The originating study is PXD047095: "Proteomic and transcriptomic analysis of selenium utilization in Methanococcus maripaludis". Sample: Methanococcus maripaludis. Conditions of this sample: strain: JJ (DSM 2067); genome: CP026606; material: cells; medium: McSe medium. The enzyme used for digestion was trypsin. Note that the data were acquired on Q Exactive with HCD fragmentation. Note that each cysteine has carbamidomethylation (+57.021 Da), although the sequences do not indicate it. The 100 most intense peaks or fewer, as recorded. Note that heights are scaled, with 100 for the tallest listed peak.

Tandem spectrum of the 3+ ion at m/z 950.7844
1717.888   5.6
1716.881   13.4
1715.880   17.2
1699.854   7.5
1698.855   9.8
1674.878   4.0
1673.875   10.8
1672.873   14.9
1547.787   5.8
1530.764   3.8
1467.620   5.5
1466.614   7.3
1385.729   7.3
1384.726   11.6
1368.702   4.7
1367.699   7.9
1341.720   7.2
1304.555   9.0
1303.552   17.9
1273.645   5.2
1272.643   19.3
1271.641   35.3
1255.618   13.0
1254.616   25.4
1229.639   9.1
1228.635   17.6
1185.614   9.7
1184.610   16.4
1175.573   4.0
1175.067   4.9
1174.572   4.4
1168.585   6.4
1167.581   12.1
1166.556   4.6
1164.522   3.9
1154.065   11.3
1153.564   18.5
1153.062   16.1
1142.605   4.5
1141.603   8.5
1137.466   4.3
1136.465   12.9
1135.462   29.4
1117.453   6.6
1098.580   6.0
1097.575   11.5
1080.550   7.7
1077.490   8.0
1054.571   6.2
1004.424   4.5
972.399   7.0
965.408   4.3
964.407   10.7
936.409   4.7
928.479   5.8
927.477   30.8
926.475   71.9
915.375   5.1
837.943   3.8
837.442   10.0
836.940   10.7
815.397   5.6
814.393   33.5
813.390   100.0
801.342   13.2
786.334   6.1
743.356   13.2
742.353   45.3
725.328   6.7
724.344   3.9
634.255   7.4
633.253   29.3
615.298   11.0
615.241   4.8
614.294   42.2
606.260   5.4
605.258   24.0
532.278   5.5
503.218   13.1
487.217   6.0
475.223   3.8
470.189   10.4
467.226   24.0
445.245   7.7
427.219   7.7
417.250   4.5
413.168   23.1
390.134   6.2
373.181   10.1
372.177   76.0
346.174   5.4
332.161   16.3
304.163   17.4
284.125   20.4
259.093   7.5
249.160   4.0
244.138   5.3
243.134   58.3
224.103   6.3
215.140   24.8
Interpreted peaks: y2+ 304.163; y3+ 467.226; y4+ 614.294; y5+ 742.353; y6+ 813.390; y7+ 926.475; y8+ 1097.575; y9+ 1184.610; y10+ 1271.641; y11+ 1384.726; y12+ 1547.787; y14+ 1715.880; y20++ 1174.572; b2+ 243.134; b3+ 372.177; b4+ 503.218; b7+ 786.334; b8+ 915.375; b9+ 972.399; b10+ 1135.462; b12+ 1303.552; b13+ 1466.614; y5-H2O+ 724.344; y5-NH3+ 725.328; y8-NH3+ 1080.550; y9-NH3+ 1167.581; y10-NH3+ 1254.616; y11-NH3+ 1367.699; y12-NH3+ 1530.764; y14-NH3+ 1698.855; b10-H2O+ 1117.453; a2+ 215.140; a4+ 475.223; int. EE 259.093; int. PGE 284.125; int. YPA 332.161; int. SSK[+43.0058] 346.174; int. EEM 390.134; int. PGEE 413.168; int. PAYL 445.245; int. PGEEG 470.189; int. PAYLS 532.278; int. PGEEGY 633.253; b2+ isotope 244.138; b3+ isotope 373.181; y4+ isotope 615.298; int. PGEEGY isotope 634.255; y5+ isotope 743.356; y6+ isotope 814.393; y6+ 2nd isotope 815.397; y7+ isotope 927.477; y7+ 2nd isotope 928.479; y8+ isotope 1098.580; b10+ isotope 1136.465; b10+ 2nd isotope 1137.466; y9-NH3+ isotope 1168.585; y20++ isotope 1175.067; y20++ 2nd isotope 1175.573; y9+ isotope 1185.614; y10-NH3+ isotope 1255.618; y10+ isotope 1272.643; y10+ 2nd isotope 1273.645; b12+ isotope 1304.555; y11-NH3+ isotope 1368.702; y11+ isotope 1385.729; b13+ isotope 1467.620; y14-NH3+ isotope 1699.854; y14+ isotope 1716.881; y14+ 2nd isotope 1717.888
Candidates: {"LEEMPGEEGYPAYLSSK[+43.0058]LAQFYER": 0.90}
PTMs: carbamylation on K17
Elemental formula: C128H188N30O42S
Monoisotopic mass: 2849.3218 Da
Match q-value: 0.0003
Protein: A-type ATP synthase subunit A (atpA, Q6LYE7)
Residues: 345-368
Observed mass: 2849.331 Da
Stretches of unproven order: L1-E2, P5-E7, P11-A12, E23-R24